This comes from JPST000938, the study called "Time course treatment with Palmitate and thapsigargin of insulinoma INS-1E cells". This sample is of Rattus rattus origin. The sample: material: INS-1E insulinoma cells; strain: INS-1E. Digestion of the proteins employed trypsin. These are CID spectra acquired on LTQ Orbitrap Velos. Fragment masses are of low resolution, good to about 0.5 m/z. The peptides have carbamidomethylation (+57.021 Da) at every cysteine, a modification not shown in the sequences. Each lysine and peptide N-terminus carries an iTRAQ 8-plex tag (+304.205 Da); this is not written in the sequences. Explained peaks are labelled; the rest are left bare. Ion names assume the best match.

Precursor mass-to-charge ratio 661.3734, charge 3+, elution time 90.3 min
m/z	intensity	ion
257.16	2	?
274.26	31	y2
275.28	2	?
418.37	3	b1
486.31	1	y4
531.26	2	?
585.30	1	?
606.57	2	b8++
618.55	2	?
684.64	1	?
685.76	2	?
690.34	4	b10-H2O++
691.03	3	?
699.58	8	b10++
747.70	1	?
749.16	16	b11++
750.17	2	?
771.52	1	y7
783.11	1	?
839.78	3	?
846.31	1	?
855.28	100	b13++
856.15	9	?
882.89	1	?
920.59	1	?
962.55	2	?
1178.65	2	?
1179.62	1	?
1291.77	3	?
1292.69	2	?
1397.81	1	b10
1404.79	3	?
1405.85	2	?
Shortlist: {"LISEILSESVVPDVR with a sodium ion in place of a proton (+21.982 Da) (unlocalised)": 0.90}
Neutral mass: 1981.098 Da